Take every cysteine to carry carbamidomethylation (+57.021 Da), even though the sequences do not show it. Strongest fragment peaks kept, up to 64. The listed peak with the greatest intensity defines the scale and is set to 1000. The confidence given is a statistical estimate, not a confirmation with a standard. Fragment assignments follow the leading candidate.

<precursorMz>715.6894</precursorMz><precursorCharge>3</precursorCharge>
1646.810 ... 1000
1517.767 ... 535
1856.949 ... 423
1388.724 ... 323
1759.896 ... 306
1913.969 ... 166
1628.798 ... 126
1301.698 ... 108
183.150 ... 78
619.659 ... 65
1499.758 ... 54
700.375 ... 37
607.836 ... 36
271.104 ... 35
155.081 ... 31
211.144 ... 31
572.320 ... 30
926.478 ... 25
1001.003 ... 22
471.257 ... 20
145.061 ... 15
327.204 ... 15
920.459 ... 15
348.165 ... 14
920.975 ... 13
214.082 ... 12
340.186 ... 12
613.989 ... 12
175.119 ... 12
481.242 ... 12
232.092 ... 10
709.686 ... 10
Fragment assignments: 175.119 is y1 +R; 700.375 is y7; 572.320 is y11^2+; 607.836 is y12^2+ +A; 1301.698 is y13 +S; 1388.724 is y14 +S; 1517.767 is y15 +E; 1646.810 is y16 +E; 1759.896 is y17 +I; 1856.949 is y18 +P; 1913.969 is y19 +G; 1001.003 is y20^2+ +S; 145.061 is b2 +SG; 232.092 is b3 +S; 926.478 is y9-NH3; 1499.758 is y15-H2O; 1628.798 is y16-H2O; 920.459 is y18-NH3^2+; 214.082 is b3-H2O; 271.104 is b4-H2O; 481.242 is b6-H2O; 709.686 is p-H2O^3+; 155.081 is int. GP; 183.150 is int. PI-CO; 211.144 is int. PI; 340.186 is int. PIE
Plausible peptides:
1. SGSGPIEESSATVSRPNSGGLR	0.99
Mods: none; Precursor error: +0.3 ppm; Explained intensity: 96%; Bond coverage: 12 of 21; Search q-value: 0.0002; Stretches of unproven order: S1-G2, T12-R15, P16-L21

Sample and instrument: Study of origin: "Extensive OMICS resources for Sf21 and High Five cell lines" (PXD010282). The study's record names Spodoptera frugiperda and Trichoplusia ni. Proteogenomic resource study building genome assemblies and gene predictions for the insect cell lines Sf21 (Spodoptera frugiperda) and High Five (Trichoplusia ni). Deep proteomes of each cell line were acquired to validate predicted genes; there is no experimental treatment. Recorded for this sample: strain: High Five; material: cells; extract: tryptic peptides, high pH reversed-phase prefractionated; method: MaxQuant Andromeda peak list, HCD FTMS. Digest: trypsin. Fragments with a clear isotope pattern were recalculated as singly charged ions.